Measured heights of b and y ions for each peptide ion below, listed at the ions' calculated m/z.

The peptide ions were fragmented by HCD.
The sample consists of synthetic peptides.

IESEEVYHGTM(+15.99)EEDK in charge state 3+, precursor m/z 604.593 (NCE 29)
(147.113, 4%) "y1"
(243.134, 30%) "b2"
(262.140, 9%) "y2"
(391.182, 3%) "y3"
(481.698, 3%) "y8^2+"
(520.225, 1%) "y4"
(563.229, 7%) "y9^2+"
(612.764, 7%) "y10^2+"
(677.285, 8%) "y11^2+"
(741.806, 5%) "y12^2+"
(768.308, 1%) "y6"
(785.322, 100%) "y13^2+"
(825.329, 13%) "y7"
(849.844, 48%) "y14^2+"
(962.388, 11%) "y8"
(1125.452, 10%) "y9"

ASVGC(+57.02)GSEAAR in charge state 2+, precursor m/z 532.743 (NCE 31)
(159.076, 11%) "b2"
(175.119, 8%) "y1"
(246.156, 2%) "y2"
(315.166, 4%) "b4"
(317.193, 6%) "y3"
(375.664, 15%) "y7^2+"
(404.174, 5%) "y8^2+"
(446.236, 4%) "y4"
(453.709, 6%) "y9^2+"
(497.225, 1%) "y10^2+"
(590.289, 43%) "y6"
(750.320, 25%) "y7"
(807.341, 100%) "y8"
(906.410, 13%) "y9"

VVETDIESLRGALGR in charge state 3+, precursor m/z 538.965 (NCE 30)
(175.119, 1%) "y1"
(199.144, 11%) "b2"
(328.187, 1%) "b3"
(415.254, 4%) "y8^2+"
(479.775, 5%) "y9^2+"
(536.317, 13%) "y10^2+"
(593.831, 8%) "y11^2+"
(644.354, 28%) "y12^2+"
(708.876, 100%) "y13^2+"
(758.410, 19%) "y14^2+"

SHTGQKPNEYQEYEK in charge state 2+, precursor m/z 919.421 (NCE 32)
(147.113, 13%) "y1"
(225.098, 100%) "b2"
(276.155, 17%) "y2"
(326.146, 36%) "b3"
(383.167, 11%) "b4"
(439.219, 26%) "y3"
(511.226, 23%) "b5"
(568.261, 17%) "y4"
(635.794, 6%) "b11^2+"
(639.321, 25%) "b6"
(696.320, 9%) "y5"
(700.315, 23%) "b12^2+"
(781.847, 9%) "b13^2+"
(807.376, 30%) "y13^2+"
(846.368, 8%) "b14^2+"
(859.383, 9%) "y6"
(875.905, 9%) "y14^2+"
(979.459, 9%) "b9"
(1142.522, 8%) "b10"
(1199.521, 77%) "y9"
(1270.581, 11%) "b11"
(1327.616, 19%) "y10"
(1399.624, 11%) "b12"
(1512.697, 17%) "y12"
(1562.687, 6%) "b13"
(1613.744, 15%) "y13"

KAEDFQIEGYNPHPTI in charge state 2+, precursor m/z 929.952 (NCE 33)
(132.102, 2%) "y1"
(200.139, 8%) "b2"
(233.150, 29%) "y2"
(329.182, 19%) "b3"
(330.202, 100%) "y3"
(444.209, 32%) "b4"
(467.261, 17%) "y4"
(481.235, 2%) "b8^2+"
(509.746, 4%) "b9^2+"
(564.314, 41%) "y5"
(591.277, 18%) "b5"
(648.299, 4%) "b11^2+"
(678.357, 5%) "y6"
(696.825, 3%) "b12^2+"
(719.336, 26%) "b6"
(765.355, 13%) "b13^2+"
(832.420, 23%) "b7"
(841.420, 5%) "y7"
(864.405, 5%) "b15^2+"
(898.442, 20%) "y8"
(961.463, 19%) "b8"
(1018.484, 12%) "b9"
(1027.484, 21%) "y9"
(1140.568, 15%) "y10"
(1181.547, 17%) "b10"
(1268.627, 7%) "y11"
(1295.590, 26%) "b11"
(1392.643, 2%) "b12"
(1415.695, 6%) "y12"
(1529.702, 6%) "b13"
(1530.722, 3%) "y13"

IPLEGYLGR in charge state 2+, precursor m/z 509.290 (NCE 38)
(175.119, 28%) "y1"
(211.144, 33%) "b2"
(232.140, 4%) "y2"
(345.224, 6%) "y3"
(452.748, 22%) "y8^2+"
(508.288, 7%) "y4"
(565.309, 55%) "y5"
(694.352, 100%) "y6"
(807.436, 83%) "y7"
(904.489, 36%) "y8"

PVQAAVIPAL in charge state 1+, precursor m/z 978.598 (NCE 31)
(197.128, 7%) "b2"
(300.192, 8%) "y3"
(325.187, 49%) "b3"
(396.224, 31%) "b4"
(413.276, 5%) "y4"
(467.261, 86%) "b5"
(566.330, 100%) "b6"
(679.414, 16%) "b7"

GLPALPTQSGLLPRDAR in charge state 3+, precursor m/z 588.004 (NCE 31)
(171.113, 2%) "b2"
(175.119, 2%) "y1"
(246.156, 22%) "y2"
(268.166, 2%) "b3"
(339.203, 5%) "b4"
(452.287, 3%) "b5"
(556.812, 2%) "y10^2+"
(607.336, 4%) "y11^2+"
(655.862, 100%) "y12^2+"
(712.404, 18%) "y13^2+"
(747.923, 14%) "y14^2+"
(796.449, 18%) "y15^2+"

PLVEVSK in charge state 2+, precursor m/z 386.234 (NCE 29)
(147.113, 23%) "y1"
(211.144, 53%) "b2"
(234.145, 61%) "y2"
(310.213, 12%) "b3"
(333.213, 44%) "y3"
(439.255, 22%) "b4"
(462.256, 31%) "y4"
(538.324, 6%) "b5"
(561.324, 100%) "y5"
(625.356, 2%) "b6"
(674.408, 81%) "y6"

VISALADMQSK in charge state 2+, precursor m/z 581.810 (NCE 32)
(147.113, 2%) "y1"
(213.160, 34%) "b2"
(234.145, 7%) "y2"
(300.192, 8%) "b3"
(362.203, 6%) "y3"
(371.229, 6%) "b4"
(396.700, 3%) "y7^2+"
(484.313, 1%) "b5"
(493.244, 16%) "y4"
(608.271, 15%) "y5"
(679.308, 34%) "y6"
(792.392, 22%) "y7"
(863.429, 13%) "y8"
(950.461, 100%) "y9"
(1063.545, 4%) "y10"